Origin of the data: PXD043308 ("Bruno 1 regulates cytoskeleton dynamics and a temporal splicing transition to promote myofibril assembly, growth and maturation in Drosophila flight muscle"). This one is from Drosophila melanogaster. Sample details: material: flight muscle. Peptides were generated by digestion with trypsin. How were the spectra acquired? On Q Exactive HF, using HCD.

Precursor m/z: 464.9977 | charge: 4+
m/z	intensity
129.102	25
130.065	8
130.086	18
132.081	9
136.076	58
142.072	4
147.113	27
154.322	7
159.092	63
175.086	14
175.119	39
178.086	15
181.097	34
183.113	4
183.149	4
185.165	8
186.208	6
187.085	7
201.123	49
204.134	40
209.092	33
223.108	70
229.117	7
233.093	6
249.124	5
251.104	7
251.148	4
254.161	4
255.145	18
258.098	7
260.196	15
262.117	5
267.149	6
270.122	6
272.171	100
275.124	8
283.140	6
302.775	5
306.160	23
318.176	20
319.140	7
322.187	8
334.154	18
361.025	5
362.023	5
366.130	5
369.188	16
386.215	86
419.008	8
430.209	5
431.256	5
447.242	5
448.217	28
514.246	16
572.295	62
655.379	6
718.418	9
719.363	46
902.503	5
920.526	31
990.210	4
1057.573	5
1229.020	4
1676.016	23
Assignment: SYDLAIHHPPATFFLK
P(correct): 99%
Mods: none | Chemical formula: C90H129N21O22 | Theoretical neutral mass: 1855.9621 Da | Mass error: -0.2 ppm | Intensity explained: 27% | Bond coverage: 8 of 15 | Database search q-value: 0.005 | Protein match: Large ribosomal subunit protein uL11m (mRpL11, Q9VFJ2) | Taxon: Drosophila melanogaster | Precursor neutral mass: 1855.962 Da | Stretches of unproven order: S1-Y2, L4-H7, P9-A11, T12-F13
Annotation:
| m/z | ion |
|---|---|
| 129.10 | y1-H2O |
| 130.09 | y1-NH3 |
| 136.08 | imm. Y |
| 147.11 | y1 |
| 204.13 | y3++ |
| 223.11 | a2 |
| 233.09 | b2-H2O |
| 251.10 | b2 |
| 260.20 | y2 |
| 322.19 | internal AIH |
| 366.13 | b3 |
| 655.38 | y5 |
| 902.50 | y8-H2O |
| 920.53 | y8 |
| 1057.57 | y9 |